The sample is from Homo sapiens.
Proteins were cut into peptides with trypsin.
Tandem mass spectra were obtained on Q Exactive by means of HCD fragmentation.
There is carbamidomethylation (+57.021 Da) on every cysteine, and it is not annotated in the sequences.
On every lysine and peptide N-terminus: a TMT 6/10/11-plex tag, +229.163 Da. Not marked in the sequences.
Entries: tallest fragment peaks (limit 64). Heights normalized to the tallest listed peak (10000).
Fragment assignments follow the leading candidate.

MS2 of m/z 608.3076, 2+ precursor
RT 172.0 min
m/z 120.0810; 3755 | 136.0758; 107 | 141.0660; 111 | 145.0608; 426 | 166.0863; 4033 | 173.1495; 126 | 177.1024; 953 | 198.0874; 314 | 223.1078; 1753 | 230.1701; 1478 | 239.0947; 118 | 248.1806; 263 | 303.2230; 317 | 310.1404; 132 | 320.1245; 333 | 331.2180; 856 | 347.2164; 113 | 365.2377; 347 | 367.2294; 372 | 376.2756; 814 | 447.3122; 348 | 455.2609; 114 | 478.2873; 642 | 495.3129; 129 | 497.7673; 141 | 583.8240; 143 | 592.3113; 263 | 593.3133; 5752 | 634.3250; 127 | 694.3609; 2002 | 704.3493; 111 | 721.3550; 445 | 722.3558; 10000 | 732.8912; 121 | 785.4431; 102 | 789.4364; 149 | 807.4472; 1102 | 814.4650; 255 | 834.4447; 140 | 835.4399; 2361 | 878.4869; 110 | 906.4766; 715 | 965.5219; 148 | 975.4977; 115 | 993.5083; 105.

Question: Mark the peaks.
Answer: 722.36 (b4), 593.31 (b3), 166.09 (y1), 120.08 (F immonium), 835.44 (b5), 694.36 (a4), 223.11 (y2), 230.17 (intact tag), 807.45 (a5), 331.22 (b1), 906.48 (b6), 478.29 (b2), 145.06 (SG internal), 303.22 (a1), 310.14 (y3), 975.50 (b7-H2O), 704.35 (b4-H2O), 878.49 (a6), 993.51 (b7)

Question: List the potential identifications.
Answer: TFDEIASGF (confidence 0.99)